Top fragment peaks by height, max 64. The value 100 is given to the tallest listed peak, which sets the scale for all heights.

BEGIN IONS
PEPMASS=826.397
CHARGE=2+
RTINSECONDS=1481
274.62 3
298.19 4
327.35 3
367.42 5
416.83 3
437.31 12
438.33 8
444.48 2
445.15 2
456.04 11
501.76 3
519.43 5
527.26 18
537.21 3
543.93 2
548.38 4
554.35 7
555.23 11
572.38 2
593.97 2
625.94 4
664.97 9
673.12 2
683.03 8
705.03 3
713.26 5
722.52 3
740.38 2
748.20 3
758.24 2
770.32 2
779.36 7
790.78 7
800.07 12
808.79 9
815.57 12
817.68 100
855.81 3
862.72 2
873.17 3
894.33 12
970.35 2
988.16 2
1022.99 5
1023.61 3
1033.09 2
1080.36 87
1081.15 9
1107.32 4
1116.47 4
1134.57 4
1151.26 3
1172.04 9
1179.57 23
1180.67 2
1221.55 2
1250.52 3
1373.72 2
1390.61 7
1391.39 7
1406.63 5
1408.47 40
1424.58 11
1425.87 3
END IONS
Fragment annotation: 779.36 is y7, 894.33 is y8 +D, 1080.36 is y10 +GE, 1179.57 is y11 +V, 1250.52 is y12 +A, 1424.58 is y14 +SS, 758.24 is b8, 873.17 is b9 +D, 1151.26 is b11 +DY, 1408.47 is b14 +SGL, 1406.63 is y14-H2O, 298.19 is b3-NH3, 456.04 is b5-NH3, 554.35 is b6-H2O, 555.23 is b6-NH3, 740.38 is b8-H2O, 970.35 is b10-H2O, 1390.61 is b14-H2O, 445.15 is a5, 817.68 is prec-H2O²⁺, 1180.67 is y11 isotope
Peptide: QVSSAVGEDDYSGLPK
How sure: almost certain, 99%
Molecular formula: C70H110N18O28
Matched intensity: 62%
Cleavages seen: 8 of 15
Termini: one end was not made by the enzyme
Order taken from the database: Q1-V2, G7-E8, D10-Y11, S12-L14, P15-K16

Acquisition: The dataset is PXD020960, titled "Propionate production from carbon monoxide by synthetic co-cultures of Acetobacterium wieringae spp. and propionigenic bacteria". Organisms in this study: Acetobacterium wieringae and Anaerotignum neopropionicum DSM 3847. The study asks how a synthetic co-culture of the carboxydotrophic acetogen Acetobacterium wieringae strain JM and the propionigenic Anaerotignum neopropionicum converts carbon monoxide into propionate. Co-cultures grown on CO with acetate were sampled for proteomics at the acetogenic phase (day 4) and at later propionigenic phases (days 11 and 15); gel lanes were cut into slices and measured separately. Digestion protease: trypsin. Peptides were fragmented with CID and the spectra were recorded on LTQ Orbitrap. Fragment tolerance: 0.5 m/z.